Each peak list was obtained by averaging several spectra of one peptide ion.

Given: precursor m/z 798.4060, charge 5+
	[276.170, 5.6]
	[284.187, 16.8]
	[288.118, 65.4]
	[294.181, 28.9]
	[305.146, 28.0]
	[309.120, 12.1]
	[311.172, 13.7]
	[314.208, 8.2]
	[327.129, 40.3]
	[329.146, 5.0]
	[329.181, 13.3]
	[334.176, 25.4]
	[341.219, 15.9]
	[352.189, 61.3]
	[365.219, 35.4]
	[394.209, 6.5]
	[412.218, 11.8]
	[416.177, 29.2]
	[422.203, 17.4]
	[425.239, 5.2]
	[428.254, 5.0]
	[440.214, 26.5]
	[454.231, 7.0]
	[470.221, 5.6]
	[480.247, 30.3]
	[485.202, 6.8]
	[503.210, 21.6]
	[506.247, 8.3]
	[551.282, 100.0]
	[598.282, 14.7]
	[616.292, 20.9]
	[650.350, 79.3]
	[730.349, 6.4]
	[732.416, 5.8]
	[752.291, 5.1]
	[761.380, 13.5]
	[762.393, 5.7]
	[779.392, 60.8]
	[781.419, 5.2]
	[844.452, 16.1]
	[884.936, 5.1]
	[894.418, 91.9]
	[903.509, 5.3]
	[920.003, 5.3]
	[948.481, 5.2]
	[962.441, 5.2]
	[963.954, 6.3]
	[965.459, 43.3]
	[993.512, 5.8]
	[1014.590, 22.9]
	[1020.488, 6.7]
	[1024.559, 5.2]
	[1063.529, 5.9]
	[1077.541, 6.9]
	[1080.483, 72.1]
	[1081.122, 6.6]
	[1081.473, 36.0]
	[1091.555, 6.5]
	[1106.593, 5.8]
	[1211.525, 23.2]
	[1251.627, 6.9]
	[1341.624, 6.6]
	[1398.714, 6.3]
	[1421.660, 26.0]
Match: SAEQSLIN[Deamidated]LATDHLDLLLIHRPDPLMDADEVADAFK, 0.90
Molecular formula: C175H279N45O59S; Cleavages seen: 17 of 35; Residues the ladder does not order: S1-E3, I7-L18, H20-D23, P24-L25, F35-K36
Ions assigned: y5 551.282, y8 894.418, y6 650.350, y10 1080.483, b3 288.118, y7 779.392, y9 965.459, y10 M+1 1081.473, y3 365.219, y4 480.247, b4 416.177, y2 294.181, y13 1421.660, y11 1211.525, b5 503.210, b6 616.292, b6-H2O 598.282, int(QSL-H2O) 311.172, y7-H2O 761.380, int(QSL) 329.181, int(HRPD) 506.247, int(SLI) 314.208, b5-H2O 485.202, y18 2+ 1020.488, y17 2+ 963.954, y7-H2O M+1 762.393, y2-H2O 276.170, int(AEQ) 329.146

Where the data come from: The sample was taken from Escherichia coli. For these spectra the fragmentation method was HCD.